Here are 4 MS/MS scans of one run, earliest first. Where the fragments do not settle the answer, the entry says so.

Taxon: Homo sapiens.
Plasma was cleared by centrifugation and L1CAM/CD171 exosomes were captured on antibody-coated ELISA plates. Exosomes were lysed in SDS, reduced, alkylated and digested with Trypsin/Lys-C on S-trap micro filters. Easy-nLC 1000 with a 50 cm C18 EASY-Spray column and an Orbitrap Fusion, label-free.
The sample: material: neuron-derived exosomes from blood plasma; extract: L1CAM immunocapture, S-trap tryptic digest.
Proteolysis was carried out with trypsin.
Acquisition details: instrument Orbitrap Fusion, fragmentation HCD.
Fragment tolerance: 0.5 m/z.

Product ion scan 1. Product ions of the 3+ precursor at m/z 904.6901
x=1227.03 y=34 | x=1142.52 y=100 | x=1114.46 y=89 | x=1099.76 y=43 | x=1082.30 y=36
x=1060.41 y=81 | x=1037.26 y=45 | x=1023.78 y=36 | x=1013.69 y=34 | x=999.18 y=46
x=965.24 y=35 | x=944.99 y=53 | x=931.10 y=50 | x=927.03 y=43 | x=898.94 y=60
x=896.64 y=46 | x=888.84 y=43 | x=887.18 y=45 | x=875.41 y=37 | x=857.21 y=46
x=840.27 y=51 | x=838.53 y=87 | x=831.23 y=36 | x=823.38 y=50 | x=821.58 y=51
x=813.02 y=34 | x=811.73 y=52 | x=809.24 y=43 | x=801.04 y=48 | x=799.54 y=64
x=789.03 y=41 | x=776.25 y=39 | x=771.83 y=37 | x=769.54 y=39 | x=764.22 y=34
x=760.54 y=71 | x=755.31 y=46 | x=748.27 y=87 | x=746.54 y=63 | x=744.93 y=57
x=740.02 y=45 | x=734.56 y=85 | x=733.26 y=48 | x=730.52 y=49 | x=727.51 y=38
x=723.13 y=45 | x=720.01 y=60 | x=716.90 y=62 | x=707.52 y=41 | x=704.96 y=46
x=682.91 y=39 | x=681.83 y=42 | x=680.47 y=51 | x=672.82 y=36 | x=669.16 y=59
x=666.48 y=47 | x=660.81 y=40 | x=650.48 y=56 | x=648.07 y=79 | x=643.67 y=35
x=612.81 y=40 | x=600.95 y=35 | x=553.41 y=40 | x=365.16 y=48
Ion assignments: no ion series assigned
Sequences that fit: unassigned
Precursor neutral mass: 2711.048 Da

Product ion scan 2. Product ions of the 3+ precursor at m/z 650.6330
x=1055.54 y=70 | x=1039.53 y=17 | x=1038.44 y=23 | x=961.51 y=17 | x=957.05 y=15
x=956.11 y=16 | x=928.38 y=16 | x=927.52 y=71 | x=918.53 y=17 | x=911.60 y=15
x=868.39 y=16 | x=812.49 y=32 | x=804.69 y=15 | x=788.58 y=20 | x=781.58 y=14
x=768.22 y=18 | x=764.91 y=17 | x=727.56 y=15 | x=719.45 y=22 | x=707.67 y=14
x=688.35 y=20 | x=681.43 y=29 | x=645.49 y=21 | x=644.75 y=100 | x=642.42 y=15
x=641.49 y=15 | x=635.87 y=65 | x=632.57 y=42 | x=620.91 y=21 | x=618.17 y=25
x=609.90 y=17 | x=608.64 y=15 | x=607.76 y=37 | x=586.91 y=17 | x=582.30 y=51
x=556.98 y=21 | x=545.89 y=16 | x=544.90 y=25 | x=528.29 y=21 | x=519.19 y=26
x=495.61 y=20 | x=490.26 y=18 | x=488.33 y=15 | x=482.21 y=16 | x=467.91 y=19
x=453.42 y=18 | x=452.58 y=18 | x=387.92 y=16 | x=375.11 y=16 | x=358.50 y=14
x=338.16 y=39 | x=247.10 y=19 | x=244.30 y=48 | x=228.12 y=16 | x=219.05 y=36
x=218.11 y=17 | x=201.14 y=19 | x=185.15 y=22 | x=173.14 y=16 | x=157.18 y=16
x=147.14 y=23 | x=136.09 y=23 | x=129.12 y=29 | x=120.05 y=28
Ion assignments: no ion series assigned
Sequences that fit: no confident match
Precursor neutral mass: 1948.877 Da

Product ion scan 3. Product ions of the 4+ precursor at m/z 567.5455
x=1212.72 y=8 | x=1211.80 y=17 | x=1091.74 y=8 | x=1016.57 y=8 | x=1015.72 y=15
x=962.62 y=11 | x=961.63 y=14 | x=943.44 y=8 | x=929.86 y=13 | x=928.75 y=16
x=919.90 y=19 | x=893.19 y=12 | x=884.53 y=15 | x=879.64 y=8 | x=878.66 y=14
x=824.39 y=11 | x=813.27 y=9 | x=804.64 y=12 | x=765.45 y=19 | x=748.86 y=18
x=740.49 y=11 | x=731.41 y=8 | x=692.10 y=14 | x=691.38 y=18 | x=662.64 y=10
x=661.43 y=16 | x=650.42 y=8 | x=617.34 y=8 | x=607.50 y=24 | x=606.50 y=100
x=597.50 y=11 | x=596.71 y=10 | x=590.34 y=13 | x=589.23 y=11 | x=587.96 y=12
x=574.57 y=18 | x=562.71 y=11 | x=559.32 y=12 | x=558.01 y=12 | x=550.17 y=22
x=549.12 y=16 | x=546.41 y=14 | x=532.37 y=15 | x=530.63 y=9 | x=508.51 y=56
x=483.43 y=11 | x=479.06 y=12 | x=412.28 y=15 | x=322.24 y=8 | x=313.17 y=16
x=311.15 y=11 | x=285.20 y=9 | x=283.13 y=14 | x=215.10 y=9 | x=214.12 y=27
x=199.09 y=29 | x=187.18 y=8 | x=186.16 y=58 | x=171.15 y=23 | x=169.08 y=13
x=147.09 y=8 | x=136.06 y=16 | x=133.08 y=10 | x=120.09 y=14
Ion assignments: y2 322.24, y5 650.42, y6 765.45, y7 878.66, y8 2+ 508.51, y9 2+ 558.01, y10 1211.80, y10 2+ 606.50, y12 2+ 691.38, y14 2+ 813.27, y15 2+ 893.19, y16 2+ 928.75, b2 214.12, b3 313.17, b4 412.28, b5 483.43, b9 943.44, y10-H2O 2+ 597.50, a2 186.16, a3 285.20, immonium F 120.09, y7 isotope 879.64, y10 isotope 1212.72
Sequences that fit:
1. NVVVAC(cam)ENGLPVHLDQSIFR - high
Modifications: carbamidomethylation on C6 | Precursor neutral mass: 2266.153 Da

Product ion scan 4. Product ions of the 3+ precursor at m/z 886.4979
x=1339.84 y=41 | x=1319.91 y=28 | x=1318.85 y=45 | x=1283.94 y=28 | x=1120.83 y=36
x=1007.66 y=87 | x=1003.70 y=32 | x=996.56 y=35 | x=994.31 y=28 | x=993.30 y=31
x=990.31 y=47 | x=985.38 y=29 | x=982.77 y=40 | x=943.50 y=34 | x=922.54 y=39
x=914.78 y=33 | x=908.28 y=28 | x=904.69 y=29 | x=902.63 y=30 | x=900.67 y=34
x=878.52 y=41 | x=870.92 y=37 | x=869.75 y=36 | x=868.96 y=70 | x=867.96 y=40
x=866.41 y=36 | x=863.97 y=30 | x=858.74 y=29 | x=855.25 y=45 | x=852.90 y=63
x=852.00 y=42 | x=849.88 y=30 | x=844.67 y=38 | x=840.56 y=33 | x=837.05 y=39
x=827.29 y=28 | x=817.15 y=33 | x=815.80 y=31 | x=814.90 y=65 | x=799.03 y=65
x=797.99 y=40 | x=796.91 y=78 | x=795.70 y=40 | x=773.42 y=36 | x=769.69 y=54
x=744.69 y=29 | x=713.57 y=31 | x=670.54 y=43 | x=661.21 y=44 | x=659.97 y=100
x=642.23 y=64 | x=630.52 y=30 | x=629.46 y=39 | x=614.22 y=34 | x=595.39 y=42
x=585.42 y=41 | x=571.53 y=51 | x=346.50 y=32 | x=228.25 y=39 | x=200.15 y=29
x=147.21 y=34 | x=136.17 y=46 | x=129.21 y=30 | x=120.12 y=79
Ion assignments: y1 147.21, y7 773.42, y8 844.67, y9 1007.66, y10 1120.83, y12 1318.85, y12 2+ 659.97, y14 2+ 744.69, b11 2+ 585.42, b12 2+ 642.23, b13 1339.84, b13 2+ 670.54, b15 2+ 769.69, b18 2+ 943.50, y1-H2O 129.21, immonium Y 136.17, y12 isotope 1319.91
Sequences that fit:
1. KEKPQSTISGLLGPTLYAEVGDIIK - fairly high
Modifications: none | Precursor neutral mass: 2656.472 Da